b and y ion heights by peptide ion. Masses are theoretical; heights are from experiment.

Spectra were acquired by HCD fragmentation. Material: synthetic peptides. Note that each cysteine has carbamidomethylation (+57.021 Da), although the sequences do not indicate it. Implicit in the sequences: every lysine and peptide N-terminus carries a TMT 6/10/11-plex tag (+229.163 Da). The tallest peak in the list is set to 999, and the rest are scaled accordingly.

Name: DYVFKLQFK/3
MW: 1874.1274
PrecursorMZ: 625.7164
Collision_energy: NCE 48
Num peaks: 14
345.1971 999 b1
376.2757 380 y1
508.2605 639 b2
523.3442 270 y2
556.3312 110 b5²⁺
561.3760 10 y5²⁺
607.3289 460 b3
612.8733 40 b6²⁺
634.9102 20 y6²⁺
651.4027 150 y3
676.9026 20 b7²⁺
754.3973 190 b4
764.4868 140 y4
765.9761 20 y8²⁺

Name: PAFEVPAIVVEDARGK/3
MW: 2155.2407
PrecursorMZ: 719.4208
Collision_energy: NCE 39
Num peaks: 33
295.2028 20 y3²⁺
327.2230 10 b1
330.7213 999 y4²⁺
376.2757 80 y1
388.2348 120 y5²⁺
398.2601 170 b2
433.2972 170 y2
452.7561 10 y6²⁺
545.3285 90 b3
551.8245 30 y8²⁺
608.3666 20 y9²⁺
660.4354 130 y4
674.3711 320 b4
692.4115 310 y11²⁺
741.9457 100 y12²⁺
773.4395 290 b5
775.4623 40 y5
806.4670 50 y13²⁺
862.4827 10 b14²⁺
870.4922 10 b6
880.0012 50 y14²⁺
904.5049 20 y6
915.5198 20 y15²⁺
941.5294 100 b7
1003.5734 50 y7
1054.6134 50 b8
1102.6418 50 y8
1153.6819 20 b9
1215.7258 10 y9
1286.7629 10 y10
1383.8157 160 y11
1482.8842 10 y12
1496.8198 10 b12

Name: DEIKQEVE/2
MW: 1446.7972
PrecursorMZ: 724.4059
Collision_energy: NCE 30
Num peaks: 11
148.0604 20 y1
247.1288 20 y2
345.1971 250 b1
472.7945 170 b4²⁺
474.2397 220 b2
536.8238 200 b5²⁺
601.3451 999 b6²⁺
650.8793 509 b7²⁺
861.4879 50 y5
974.5720 40 y6
1103.6146 40 y7

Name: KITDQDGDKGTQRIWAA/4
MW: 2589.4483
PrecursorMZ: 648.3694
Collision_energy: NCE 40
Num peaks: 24
161.0921 40 y2
294.2177 180 b1²⁺
347.1714 30 y3
350.7597 100 b2²⁺
401.2836 100 b3²⁺
458.7970 999 b4²⁺
522.8263 110 b5²⁺
563.6644 70 b9³⁺
580.3398 639 b6²⁺
582.6716 40 b10³⁺
587.4281 60 b1
608.8505 50 b7²⁺
616.3566 110 y5
630.3747 420 y9²⁺
659.0403 60 b12³⁺
666.3640 170 b8²⁺
716.3989 689 y11²⁺
773.9124 80 y12²⁺
837.9417 200 y13²⁺
845.4628 50 y7
902.4843 70 y8
916.5868 60 b4
1002.5211 80 y16²⁺
1159.6724 40 b6

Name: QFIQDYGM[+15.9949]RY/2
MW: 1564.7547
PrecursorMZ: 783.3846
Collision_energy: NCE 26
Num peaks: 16
338.1823 10 y2
358.2288 160 b1
505.2972 100 b2
542.2391 30 y4
618.3813 110 b3
692.8477 110 b9²⁺
705.3025 529 y5
746.4398 100 b4
820.3294 30 y6
861.4668 999 b5
948.3880 40 y7
1024.5302 100 b6
1061.4720 50 y8
1081.5516 60 b7
1208.5405 110 y9
1228.5870 20 b8

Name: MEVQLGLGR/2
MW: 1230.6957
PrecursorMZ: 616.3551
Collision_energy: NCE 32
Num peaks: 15
175.1190 759 y1
232.1404 140 y2
361.2107 430 b1
402.2459 190 y4
490.2533 699 b2
515.3300 140 y5
589.3217 470 b3
643.3886 250 y6
717.3802 999 b4
742.4570 629 y7
830.4644 500 b5
871.4996 629 y8
887.4858 959 b6
1000.5699 400 b7
1057.5913 370 b8

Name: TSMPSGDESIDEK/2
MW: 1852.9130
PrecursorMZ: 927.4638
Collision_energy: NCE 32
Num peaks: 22
331.2179 320 b1
376.2757 380 y1
418.2499 569 b2
505.3183 999 y2
549.2904 889 b3
620.3453 260 y3
646.3431 30 b4
653.3222 90 y10²⁺
718.8425 20 y11²⁺
790.3967 40 b6
820.4614 180 y5
905.4236 420 b7
949.5040 310 y6
1034.4662 110 b8
1064.5309 40 y7
1208.5844 80 y9
1234.5823 60 b10
1305.6372 629 y10
1349.6093 320 b11
1436.6776 70 y11
1478.6519 70 b12
1523.7097 110 y12